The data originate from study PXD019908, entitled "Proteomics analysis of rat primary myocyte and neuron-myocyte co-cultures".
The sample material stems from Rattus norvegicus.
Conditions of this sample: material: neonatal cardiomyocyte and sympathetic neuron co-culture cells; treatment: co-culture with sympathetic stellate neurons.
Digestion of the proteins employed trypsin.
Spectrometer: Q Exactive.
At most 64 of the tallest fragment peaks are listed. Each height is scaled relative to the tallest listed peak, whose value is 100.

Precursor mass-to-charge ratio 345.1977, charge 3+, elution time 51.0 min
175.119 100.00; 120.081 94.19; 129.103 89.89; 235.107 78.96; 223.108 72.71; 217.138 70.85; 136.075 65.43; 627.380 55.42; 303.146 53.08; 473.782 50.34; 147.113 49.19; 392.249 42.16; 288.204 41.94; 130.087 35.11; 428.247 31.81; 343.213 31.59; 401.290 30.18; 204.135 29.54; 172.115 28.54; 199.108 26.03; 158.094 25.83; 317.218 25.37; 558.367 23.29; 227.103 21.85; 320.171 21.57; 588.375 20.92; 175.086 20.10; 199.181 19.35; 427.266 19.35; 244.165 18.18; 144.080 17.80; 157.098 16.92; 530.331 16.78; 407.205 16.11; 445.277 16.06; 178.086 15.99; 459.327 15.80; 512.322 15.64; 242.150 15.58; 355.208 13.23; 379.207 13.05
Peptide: SYRPELIR
Confidence: 0.99
Monoisotopic mass: 1032.5716 Da
Intensity explained: 37%
Backbone bonds with an ion: 7 of 7
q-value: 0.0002
Precursor neutral mass: 1032.571 Da
Order not shown by the fragments: none
Ions assigned:
175.119: y(1)
223.108: a(2)
136.075: imm. Y
627.380: y(5)
473.782: y(7)++
392.249: y(6)++
288.204: y(2)
401.290: y(3)
158.094: y(1)-NH3
530.331: y(4)
407.205: b(3)
512.322: y(4)-H2O
379.207: a(3)